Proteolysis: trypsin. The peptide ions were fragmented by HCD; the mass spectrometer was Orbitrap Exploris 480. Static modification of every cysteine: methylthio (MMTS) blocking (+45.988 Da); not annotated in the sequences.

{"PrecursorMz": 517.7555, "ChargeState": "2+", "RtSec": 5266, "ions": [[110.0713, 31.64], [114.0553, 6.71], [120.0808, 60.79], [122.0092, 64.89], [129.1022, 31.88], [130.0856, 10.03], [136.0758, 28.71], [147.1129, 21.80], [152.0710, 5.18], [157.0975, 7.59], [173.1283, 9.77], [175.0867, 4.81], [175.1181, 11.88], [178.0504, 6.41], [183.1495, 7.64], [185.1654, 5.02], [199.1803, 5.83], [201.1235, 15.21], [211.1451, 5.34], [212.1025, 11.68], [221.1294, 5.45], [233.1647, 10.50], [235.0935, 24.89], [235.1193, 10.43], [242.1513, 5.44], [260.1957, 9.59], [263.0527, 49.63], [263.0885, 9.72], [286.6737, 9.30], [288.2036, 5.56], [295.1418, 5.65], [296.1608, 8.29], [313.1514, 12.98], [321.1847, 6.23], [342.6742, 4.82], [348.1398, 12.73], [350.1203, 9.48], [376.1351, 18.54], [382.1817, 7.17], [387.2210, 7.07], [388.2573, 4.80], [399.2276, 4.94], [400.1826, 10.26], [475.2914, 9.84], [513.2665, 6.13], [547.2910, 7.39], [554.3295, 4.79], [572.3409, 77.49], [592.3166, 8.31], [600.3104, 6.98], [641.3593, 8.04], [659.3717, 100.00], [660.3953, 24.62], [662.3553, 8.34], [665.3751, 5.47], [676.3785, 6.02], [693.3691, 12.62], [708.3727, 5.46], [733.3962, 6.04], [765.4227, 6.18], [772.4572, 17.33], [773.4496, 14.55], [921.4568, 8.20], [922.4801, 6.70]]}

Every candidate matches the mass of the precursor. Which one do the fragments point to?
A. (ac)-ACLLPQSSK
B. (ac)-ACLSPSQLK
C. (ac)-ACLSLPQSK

Answer: B, (ac)-ACLSPSQLK.

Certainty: 99%
Ions assigned: 114.06: b1, 129.10: y1-H2O, 130.09: y1-NH3, 147.11: y1, 260.20: y2, 263.05: b2, 286.67: y5²⁺, 295.14: internal PSQ-H2O, 313.15: internal PSQ, 321.18: y6-H2O²⁺, 348.14: a3, 350.12: internal CLS, 376.14: b3, 388.26: y3, 400.18: internal SPSQ, 475.29: y4, 554.33: y5-H2O, 572.34: y5, 641.36: y6-H2O, 659.37: y6, 772.46: y7, 921.46: y8